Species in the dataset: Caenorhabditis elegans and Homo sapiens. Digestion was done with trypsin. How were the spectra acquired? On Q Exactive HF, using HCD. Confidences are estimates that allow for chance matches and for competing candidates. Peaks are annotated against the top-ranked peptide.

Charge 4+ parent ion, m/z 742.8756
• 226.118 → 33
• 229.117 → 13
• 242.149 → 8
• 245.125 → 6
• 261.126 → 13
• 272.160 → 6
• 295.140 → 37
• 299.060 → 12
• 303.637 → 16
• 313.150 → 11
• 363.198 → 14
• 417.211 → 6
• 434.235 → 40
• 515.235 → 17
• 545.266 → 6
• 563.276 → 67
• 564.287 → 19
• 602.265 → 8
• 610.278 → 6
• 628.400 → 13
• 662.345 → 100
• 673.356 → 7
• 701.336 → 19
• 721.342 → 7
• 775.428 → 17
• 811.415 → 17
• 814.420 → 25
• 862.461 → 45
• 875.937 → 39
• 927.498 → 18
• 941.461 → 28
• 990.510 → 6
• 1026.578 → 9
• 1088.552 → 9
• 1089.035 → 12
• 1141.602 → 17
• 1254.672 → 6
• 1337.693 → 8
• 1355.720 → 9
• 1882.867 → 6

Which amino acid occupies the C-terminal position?
Arginine, R.

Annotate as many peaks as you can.
226.118 (internal PQ), 229.117 (internal DL), 245.125 (y(2)-NH3), 295.140 (internal PQS-H2O), 313.150 (internal PQS), 363.198 (y(3)), 417.211 (y(4)-NH3), 434.235 (y(4)), 515.235 (b(4)), 545.266 (y(5)-H2O), 563.276 (y(5)), 602.265 (b(5)), 662.345 (y(6)), 701.336 (b(6)), 775.428 (y(7)), 811.415 (b(14)++), 814.420 (b(7)), 862.461 (y(8)), 875.937 (b(15)++), 927.498 (b(8)), 941.461 (b(16)++), 990.510 (y(9)), 1026.578 (b(9)), 1141.602 (b(10)), 1254.672 (b(11)), 1355.720 (b(12))

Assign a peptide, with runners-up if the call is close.
1. RWGDSVLLVDLTHEEMPQSIVEATSR: 99%

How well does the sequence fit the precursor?
Taking 742.8763 as the calculated m/z, the error equals -0.9 ppm.